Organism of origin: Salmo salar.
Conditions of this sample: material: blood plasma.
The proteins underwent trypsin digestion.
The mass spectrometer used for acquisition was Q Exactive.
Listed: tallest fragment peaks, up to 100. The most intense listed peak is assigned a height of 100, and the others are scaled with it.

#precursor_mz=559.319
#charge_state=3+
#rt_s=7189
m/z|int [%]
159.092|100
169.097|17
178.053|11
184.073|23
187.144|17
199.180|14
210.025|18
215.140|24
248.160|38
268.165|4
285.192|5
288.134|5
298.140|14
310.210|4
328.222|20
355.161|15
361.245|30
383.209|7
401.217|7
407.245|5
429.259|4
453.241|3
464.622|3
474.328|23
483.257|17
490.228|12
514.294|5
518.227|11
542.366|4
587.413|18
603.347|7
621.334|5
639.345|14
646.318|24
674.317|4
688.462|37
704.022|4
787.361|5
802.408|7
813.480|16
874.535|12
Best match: [Carbamyl]-LKPAEGYWTIILTK, probability 85%
Mods: carbamylation on the N-terminus
Monoisotopic mass: 1674.9345 Da
Organism: Salmo salar
Order not fixed by the main ion series: L1-K2, P3-G6, T13-K14
Annotation:
m/z 159.092: imm W
m/z 248.160: y2+
m/z 688.462: y6+
m/z 361.245: y3+
m/z 215.140: int TI
m/z 474.328: y4+
m/z 328.222: int TII
m/z 587.413: y5+
m/z 169.097: int PA
m/z 187.144: int TI-CO
m/z 355.161: int PAEG
m/z 298.140: int PAE
m/z 639.345: b6+
m/z 874.535: y7+
m/z 518.227: int PAEGY
m/z 401.217: int WTI
m/z 802.408: b7+
m/z 383.209: int WTI-H2O
m/z 288.134: int WT
m/z 285.192: b2+
m/z 621.334: b6-H2O+
m/z 429.259: y7-NH3++
m/z 310.210: int TII-H2O
m/z 268.165: b2-NH3+